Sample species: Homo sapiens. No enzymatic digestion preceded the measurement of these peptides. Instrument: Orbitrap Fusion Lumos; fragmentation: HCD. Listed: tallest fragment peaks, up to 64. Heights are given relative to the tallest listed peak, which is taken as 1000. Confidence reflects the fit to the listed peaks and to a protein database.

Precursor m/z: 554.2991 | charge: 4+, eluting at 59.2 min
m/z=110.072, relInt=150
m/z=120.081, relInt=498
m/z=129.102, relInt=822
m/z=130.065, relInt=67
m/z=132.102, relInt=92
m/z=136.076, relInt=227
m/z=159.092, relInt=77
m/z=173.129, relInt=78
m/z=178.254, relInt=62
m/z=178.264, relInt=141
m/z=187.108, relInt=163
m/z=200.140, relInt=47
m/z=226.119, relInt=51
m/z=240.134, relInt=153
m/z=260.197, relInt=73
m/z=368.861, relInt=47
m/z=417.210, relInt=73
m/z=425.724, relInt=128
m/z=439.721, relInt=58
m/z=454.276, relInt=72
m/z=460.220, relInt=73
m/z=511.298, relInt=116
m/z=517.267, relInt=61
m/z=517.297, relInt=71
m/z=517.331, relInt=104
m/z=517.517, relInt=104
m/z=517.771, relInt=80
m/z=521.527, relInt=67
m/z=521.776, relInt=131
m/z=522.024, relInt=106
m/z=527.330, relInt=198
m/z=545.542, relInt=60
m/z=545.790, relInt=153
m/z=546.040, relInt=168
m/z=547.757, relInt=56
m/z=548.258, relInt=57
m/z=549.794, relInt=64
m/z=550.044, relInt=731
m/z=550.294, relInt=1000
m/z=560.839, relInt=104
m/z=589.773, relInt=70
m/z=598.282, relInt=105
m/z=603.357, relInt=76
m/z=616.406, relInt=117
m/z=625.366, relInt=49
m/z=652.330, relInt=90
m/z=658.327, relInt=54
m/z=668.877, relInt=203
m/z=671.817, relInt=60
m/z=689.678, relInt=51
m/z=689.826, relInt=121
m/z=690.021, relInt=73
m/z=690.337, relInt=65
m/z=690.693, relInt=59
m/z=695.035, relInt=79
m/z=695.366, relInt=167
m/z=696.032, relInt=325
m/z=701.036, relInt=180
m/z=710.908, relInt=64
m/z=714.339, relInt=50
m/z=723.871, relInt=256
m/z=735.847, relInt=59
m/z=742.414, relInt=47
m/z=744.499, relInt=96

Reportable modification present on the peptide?
Nope.

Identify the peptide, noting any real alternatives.
1) KMREWFSETFQKVKEKL	99%

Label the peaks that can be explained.
120.081 [imm F]; 132.102 [y1]; 159.092 [imm W]; 260.197 [y2]; 439.721 [b6^2]; 517.331 [y4]; 547.757 [b8^2]; 548.258 [b8^2 isotope]; 549.794 [precursor-H2O^4]; 550.044 [precursor-NH3^4]; 550.294 [precursor-NH3^4 isotope]; 560.839 [y9^2]; 589.773 [b9-NH3^2]; 598.282 [b9^2]; 616.406 [y5]; 625.366 [y10^2]; 652.330 [b15^3]; 668.877 [y11^2]; 671.817 [b10^2]; 695.035 [b16^3]; 695.366 [b16^3 isotope]; 696.032 [y16^3]; 714.339 [b5-NH3]; 735.847 [b11^2]; 742.414 [y12^2]; 744.499 [y6]

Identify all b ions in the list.
b6, b8, b9, b10, b11, b15 and b16.